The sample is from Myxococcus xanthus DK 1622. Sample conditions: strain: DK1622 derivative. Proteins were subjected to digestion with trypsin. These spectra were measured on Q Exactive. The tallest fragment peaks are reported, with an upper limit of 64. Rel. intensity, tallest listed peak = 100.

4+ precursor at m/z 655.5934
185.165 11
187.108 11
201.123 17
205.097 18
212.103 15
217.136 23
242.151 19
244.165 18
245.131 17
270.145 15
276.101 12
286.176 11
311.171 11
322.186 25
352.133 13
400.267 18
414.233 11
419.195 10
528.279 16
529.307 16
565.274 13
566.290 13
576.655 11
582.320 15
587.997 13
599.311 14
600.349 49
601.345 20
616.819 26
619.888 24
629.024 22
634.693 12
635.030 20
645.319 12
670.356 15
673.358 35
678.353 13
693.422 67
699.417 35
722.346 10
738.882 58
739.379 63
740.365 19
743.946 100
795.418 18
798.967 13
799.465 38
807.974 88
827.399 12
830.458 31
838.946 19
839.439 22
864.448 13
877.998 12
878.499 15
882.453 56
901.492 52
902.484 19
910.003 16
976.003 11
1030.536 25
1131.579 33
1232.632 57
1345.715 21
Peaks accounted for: SV internal 187.108, SL internal 201.123, LM-CO internal 217.136, LQ internal 242.151, y2 244.165, LM internal 245.131, b3 286.176, y3 400.267, b4 414.233, SSLM internal 419.195, b5 528.279, y4 529.307, y10²⁺ 566.290, b6 599.311, y5 600.349, y11²⁺ 616.819, b7 670.356, y12²⁺ 673.358, y6 699.417, y13²⁺ 738.882, b8-H2O 739.379, b8-NH3 740.365, y14²⁺ 795.418, y7 830.458, y15²⁺ 838.946, b9-NH3 839.439, y16²⁺ 882.453, y8 901.492, y10 1131.579, y11 1232.632, y12 1345.715
Candidate: TALQNAASVSSLMLTTEAMVAERPK, probability 99%
Modified residues: none
Molecular formula: C110H191N31O38S2
Bond coverage: 19 of 24
Protein match: Chaperonin GroEL 2 (groEL2, Q1D2S1)
Protein positions: 500-524
Species: Myxococcus xanthus
Neutral mass: 2618.344 Da